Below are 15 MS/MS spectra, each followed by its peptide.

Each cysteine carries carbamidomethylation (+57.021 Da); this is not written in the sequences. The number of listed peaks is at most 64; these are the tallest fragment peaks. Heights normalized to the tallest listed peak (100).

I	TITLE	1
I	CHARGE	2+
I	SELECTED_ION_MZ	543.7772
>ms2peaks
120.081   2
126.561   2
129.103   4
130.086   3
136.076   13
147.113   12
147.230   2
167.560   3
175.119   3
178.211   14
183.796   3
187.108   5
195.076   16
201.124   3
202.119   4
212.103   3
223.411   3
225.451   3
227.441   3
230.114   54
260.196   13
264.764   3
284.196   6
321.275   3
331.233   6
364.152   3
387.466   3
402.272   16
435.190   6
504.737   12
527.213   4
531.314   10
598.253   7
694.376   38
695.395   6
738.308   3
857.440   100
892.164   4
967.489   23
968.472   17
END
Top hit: TQYYEAAIK (prob. 99%)
Mods: none
Precursor mass error: +0.5 ppm
Source protein: Tyrosine--tRNA ligase (LOC113503429, A0A7E5WK95)
Fragment assignments:
857.440: y7
230.114: b2
694.376: y6
967.489: y8-H2O
968.472: y8-NH3
402.272: y4
260.196: y2
136.076: imm Y
147.113: y1
531.314: y5
435.190: internal-YEAA
331.233: y3
129.103: y1-H2O
527.213: internal-YYEA
202.119: a2
738.308: b6-H2O
212.103: b2-H2O
364.152: internal-YEA
130.086: y1-NH3

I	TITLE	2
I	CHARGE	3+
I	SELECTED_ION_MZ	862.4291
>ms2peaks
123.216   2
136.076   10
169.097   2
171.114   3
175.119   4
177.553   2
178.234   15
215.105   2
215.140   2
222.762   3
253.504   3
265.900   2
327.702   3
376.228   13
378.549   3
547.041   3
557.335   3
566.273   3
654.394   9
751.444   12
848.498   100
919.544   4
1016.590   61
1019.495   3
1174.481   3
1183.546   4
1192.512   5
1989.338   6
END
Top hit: LSSAATNSSEDEYLTPAPPPLPTAR (prob. 90%)
Mods: none
Precursor mass error: -0.1 ppm
Source protein: Protein disabled-like isoform X1 (LOC113503760, A0A7E5WLM8)
Fragment assignments:
848.498: y8
1016.590: y10
376.228: y7^2+
751.444: y7
136.076: imm Y
654.394: y6
1192.512: b12
175.119: y1
919.544: y9
1019.495: y19-NH3^2+
1174.481: b12-H2O
557.335: y5
327.702: y6^2+
169.097: internal-PA
215.140: internal-LT

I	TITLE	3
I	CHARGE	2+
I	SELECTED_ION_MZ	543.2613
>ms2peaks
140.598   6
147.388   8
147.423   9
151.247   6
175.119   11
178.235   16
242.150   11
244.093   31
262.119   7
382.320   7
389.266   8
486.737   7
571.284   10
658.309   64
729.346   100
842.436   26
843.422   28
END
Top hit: GGELASCVHR (prob. 99%)
Mods: only the fixed ones
Precursor mass error: -0.3 ppm
Fragment assignments:
729.346: y6
658.309: y5
244.093: b3
842.436: y7
175.119: y1

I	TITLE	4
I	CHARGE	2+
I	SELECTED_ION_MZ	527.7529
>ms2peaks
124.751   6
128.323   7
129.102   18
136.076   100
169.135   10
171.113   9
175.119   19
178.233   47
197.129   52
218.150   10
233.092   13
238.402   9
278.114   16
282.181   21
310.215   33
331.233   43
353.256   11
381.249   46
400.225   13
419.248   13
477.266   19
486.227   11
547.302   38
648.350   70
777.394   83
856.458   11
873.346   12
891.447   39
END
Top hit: YNETQMIR (prob. 99%)
Mods: none
Precursor mass error: -0.1 ppm
Source protein: E3 ubiquitin-protein ligase Topors (LOC113501934, A0A7E5WEE1)
Fragment assignments:
136.076: imm Y
777.394: y6
648.350: y5
891.447: y7
547.302: y4
175.119: y1
278.114: b2
419.248: y3

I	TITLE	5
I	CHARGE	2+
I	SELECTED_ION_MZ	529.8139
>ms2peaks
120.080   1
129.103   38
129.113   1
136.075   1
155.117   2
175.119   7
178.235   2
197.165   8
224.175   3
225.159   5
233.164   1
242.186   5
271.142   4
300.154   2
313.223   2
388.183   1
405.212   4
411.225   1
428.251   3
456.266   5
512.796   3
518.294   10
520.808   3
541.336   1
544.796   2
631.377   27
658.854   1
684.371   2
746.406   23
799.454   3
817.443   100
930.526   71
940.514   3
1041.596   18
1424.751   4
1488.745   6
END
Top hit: KLADLLTER (prob. 99%)
Mods: none
Precursor mass error: +0.1 ppm
Source protein: Tetratricopeptide repeat protein 4-like (LOC113494185, A0A7E5VIU9)
Fragment assignments:
817.443: y7
930.526: y8
631.377: y5
746.406: y6
518.294: y4
175.119: y1
225.159: b2-NH3
242.186: b2
405.212: y3
224.175: b2-H2O
428.251: b4
520.808: parent-H2O^2+
300.154: internal-LAD
313.223: b3
129.113: imm R
388.183: y3-NH3
411.225: b4-NH3
541.336: b5

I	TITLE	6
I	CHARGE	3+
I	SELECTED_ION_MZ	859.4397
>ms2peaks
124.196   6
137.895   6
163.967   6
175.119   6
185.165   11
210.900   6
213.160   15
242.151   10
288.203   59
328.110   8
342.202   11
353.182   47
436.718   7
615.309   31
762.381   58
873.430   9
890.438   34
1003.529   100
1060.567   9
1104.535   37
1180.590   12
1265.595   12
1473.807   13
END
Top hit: VLATSM(+15.99)QQTQPTATVLQFPDDIR (prob. 90%)
Mods: oxidation on M6
Precursor mass error: +0.8 ppm
Fragment assignments:
1003.529: y8
288.203: y2
762.381: y6
1104.535: b10
890.438: y7
615.309: y5
213.160: b2
185.165: a2
242.151: internal-LQ
436.718: y7-H2O^2+
175.119: y1

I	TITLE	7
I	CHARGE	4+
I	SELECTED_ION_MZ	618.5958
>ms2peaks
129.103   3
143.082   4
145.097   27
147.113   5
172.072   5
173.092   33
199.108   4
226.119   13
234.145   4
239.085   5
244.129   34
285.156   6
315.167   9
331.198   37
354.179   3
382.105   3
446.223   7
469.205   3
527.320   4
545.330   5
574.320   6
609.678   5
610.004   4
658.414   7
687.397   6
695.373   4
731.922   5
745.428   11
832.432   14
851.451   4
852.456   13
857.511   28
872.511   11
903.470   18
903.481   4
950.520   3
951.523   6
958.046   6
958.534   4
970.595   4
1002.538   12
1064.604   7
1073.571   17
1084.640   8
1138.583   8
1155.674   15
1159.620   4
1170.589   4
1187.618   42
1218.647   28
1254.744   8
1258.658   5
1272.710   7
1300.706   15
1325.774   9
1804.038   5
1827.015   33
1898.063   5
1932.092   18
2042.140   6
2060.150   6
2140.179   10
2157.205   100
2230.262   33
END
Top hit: TAAAPQQDLLHAVANILGIKDPSK (prob. 99%)
Mods: none
Precursor mass error: -0.1 ppm
Source protein: Fatty acid synthase (LOC113498344, A0A7E5W0P0)
Fragment assignments:
2157.205: y20
331.198: y3
244.129: b3
173.092: b2
857.511: y8
145.097: a2
1932.092: y18
1155.674: y11
226.119: b3-H2O
2140.179: y20-NH3
315.167: b4
1325.774: y13
1084.640: y10
1254.744: y12
446.223: y4
285.156: internal-VAN
574.320: y5
2042.140: y19-H2O
2060.150: y19
958.046: y18-NH3^2+
1898.063: b19
1804.038: y17
731.922: y14^2+
147.113: y1
695.373: internal-PQQDLL
970.595: y9
234.145: y2
143.082: internal-AA
469.205: internal-PQQD
129.103: y1-H2O
354.179: internal-PQQ

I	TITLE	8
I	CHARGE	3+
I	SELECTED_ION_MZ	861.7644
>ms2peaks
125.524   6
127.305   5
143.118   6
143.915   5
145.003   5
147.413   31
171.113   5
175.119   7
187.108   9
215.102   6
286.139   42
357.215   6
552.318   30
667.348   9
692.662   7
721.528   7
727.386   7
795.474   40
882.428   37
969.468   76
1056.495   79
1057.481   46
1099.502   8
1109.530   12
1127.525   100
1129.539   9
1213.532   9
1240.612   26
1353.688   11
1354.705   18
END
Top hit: GLDVQDVDSSTILLASSSQDTYIR (prob. 90%)
Mods: none
Precursor mass error: +0.1 ppm
Source protein: Elongator complex protein 2 (LOC113504443, A0A7E5WQA6)
Fragment assignments:
1127.525: y10
1056.495: y9
969.468: y8
286.139: b3
882.428: y7
552.318: y4
1240.612: y11
1109.530: y10-H2O
1353.688: y12
667.348: y5
187.108: internal-DV-CO
1099.502: b11-H2O
175.119: y1
143.118: a2
215.102: internal-DV
171.113: b2

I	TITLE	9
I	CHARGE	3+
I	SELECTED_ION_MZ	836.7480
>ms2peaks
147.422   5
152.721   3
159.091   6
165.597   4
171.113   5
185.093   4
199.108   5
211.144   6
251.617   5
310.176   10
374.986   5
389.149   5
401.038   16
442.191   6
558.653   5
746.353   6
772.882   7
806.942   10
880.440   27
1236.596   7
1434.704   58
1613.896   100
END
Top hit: WDSPLFTVQPTDQLNLEDVYK (prob. 90%)
Mods: none
Precursor mass error: +0.1 ppm
Source protein: Protein KTI12 homolog (LOC113504227, A0A7E5WND8)
Fragment assignments:
1434.704: y12
880.440: y7
310.176: y2
772.882: y13-H2O^2+
1236.596: y10
442.191: internal-QPTD
211.144: internal-PL
746.353: b6
159.091: imm W
199.108: internal-PT
389.149: b3
171.113: internal-PT-CO
185.093: internal-SP

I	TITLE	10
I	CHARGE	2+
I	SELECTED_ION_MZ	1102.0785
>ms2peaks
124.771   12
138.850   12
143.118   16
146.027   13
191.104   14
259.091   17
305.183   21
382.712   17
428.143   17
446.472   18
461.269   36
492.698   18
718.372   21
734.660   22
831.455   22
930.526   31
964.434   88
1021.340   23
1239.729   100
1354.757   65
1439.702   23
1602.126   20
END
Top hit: AVEEEYKDPVLVLAADGVGTK (prob. 90%)
Mods: none
Precursor mass error: +0.2 ppm
Fragment assignments:
1239.729: y13
964.434: b8
1354.757: y14
461.269: y5
930.526: y10
831.455: y9
305.183: y3
718.372: y8
259.091: internal-EE
143.118: a2

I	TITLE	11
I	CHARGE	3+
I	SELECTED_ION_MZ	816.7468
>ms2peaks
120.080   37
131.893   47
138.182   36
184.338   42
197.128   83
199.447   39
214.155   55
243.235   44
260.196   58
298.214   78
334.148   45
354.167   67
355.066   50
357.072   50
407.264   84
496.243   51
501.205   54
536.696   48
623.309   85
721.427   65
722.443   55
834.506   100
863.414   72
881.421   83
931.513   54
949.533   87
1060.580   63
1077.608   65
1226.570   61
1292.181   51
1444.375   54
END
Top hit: QLEAAQKEESEQQDLSNLFLK (prob. 90%)
Mods: none
Precursor mass error: +0.2 ppm
Source protein: Uncharacterized protein LOC113498982 isoform X1 (LOC113498982, A0A7E5W497)
Fragment assignments:
834.506: y7
949.533: y8
623.309: b6-H2O
407.264: y3
354.167: b3-NH3
721.427: y6
260.196: y2
214.155: a2
496.243: b5-NH3
120.080: imm F

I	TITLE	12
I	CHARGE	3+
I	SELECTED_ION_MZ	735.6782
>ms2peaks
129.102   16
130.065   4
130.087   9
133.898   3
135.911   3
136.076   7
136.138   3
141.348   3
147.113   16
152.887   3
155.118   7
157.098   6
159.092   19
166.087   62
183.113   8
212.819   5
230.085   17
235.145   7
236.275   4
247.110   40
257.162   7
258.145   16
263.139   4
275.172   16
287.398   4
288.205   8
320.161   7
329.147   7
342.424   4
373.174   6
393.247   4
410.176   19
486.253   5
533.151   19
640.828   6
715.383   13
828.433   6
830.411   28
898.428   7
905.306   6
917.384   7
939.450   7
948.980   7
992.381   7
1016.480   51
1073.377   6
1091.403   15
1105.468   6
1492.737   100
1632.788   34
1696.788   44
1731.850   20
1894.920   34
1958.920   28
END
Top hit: VM(+15.99)YVGM(+15.99)PDTEDRYDILQK (prob. 90%)
Mods: oxidation on M2 and oxidation on M6
Precursor mass error: -0.1 ppm
Source protein: Nuclear valosin-containing protein-like (LOC113495566, A0A7E5VP84)
Fragment assignments:
1492.737: y12
1696.788: y14
247.110: b2
1894.920: y16-CH4SO
1632.788: y14-CH4SO
1958.920: y16
1731.850: y15-CH4SO
410.176: b3
147.113: y1
129.102: y1-H2O
275.172: y2
258.145: y2-NH3
130.087: y1-NH3
183.113: b2-CH4SO
898.428: y15^2+
136.076: imm Y
257.162: y2-H2O
320.161: internal-YVG
640.828: y10^2+

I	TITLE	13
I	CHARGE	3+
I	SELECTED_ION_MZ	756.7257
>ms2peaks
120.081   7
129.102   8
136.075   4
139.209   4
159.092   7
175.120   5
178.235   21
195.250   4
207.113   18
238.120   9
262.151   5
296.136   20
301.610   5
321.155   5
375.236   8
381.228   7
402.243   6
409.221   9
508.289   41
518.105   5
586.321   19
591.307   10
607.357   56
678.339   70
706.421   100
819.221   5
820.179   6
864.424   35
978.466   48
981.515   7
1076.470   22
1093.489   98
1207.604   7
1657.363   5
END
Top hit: GTHLVVVPASTLDNWSSELSR (prob. 99%)
Mods: none
Precursor mass error: +0.3 ppm
Source protein: SWI/SNF-related matrix-associated actin-dependent regulator of chromatin subfamily A containing DEAD/H box 1 homolog (LOC113501741, A0A7E5WDG9)
Fragment assignments:
706.421: b7
1093.489: y9
678.339: y6
607.357: b6
978.466: y8
508.289: b5
864.424: y7
1076.470: y9-NH3
296.136: b3
591.307: y5
409.221: b4
375.236: y3
381.228: a4
159.092: imm W
402.243: b8^2+
175.120: y1
262.151: y2

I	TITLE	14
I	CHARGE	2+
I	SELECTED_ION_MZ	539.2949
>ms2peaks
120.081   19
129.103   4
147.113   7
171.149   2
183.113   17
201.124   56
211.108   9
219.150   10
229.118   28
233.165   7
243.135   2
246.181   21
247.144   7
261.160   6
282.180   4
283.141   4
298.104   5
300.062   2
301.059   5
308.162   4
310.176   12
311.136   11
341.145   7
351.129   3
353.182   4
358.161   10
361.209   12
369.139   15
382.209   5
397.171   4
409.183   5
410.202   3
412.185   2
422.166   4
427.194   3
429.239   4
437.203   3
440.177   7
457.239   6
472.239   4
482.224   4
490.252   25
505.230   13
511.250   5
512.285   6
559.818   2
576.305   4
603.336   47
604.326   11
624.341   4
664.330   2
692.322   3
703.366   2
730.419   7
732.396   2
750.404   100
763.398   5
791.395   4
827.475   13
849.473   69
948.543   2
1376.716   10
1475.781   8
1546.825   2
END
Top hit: EVVFLEDVK (prob. 99%)
Mods: none
Precursor mass error: -0.1 ppm
Fragment assignments:
750.404: y6
849.473: y7
201.124: a2
603.336: y5
229.118: b2
490.252: y4
246.181: y2
120.081: imm F
505.230: internal-FLED
361.209: y3
310.176: b3-H2O
219.150: internal-VF-CO
358.161: internal-LED
211.108: b2-H2O
247.144: internal-VF
233.165: internal-FL-CO
147.113: y1
261.160: internal-FL
472.239: y4-H2O
129.103: y1-H2O
948.543: y8
732.396: y6-H2O
243.135: internal-LE

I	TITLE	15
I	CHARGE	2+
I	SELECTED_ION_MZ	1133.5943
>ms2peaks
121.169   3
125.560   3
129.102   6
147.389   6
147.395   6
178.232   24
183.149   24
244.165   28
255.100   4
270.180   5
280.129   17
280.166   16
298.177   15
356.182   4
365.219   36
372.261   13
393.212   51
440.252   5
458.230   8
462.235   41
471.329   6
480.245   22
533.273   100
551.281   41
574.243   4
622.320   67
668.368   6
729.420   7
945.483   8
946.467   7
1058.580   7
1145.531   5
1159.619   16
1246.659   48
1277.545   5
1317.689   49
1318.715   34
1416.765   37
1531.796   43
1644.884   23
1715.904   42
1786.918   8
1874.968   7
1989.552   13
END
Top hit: (-17.03)-QAPISAALDVASTITDEEVKPK (prob. 99%)
Mods: cyclisation to pyroglutamate on the N-terminus
Precursor mass error: +0.0 ppm
Fragment assignments:
533.273: b6-H2O
622.320: b7
393.212: b4
1317.689: y12
1246.659: y11
1531.796: y14
1715.904: y16
551.281: b6
462.235: b5-H2O
1416.765: y13
365.219: a4
244.165: y2
1644.884: y15
480.245: b5
280.129: b3
280.166: internal-PIS-H2O
1159.619: y10
298.177: internal-PIS
372.261: y3
945.483: y8
729.420: y6
1058.580: y9
129.102: y1-H2O
471.329: y4
440.252: internal-PISAA

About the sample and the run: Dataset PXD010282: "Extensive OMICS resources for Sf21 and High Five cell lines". Species listed for the study: Spodoptera frugiperda and Trichoplusia ni. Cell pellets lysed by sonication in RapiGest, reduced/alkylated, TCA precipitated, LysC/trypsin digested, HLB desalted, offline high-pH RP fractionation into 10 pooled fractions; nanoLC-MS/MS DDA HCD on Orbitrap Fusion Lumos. Protease for the digest: trypsin. Fragment peaks have been charge-reduced to 1+ wherever their charge could be determined.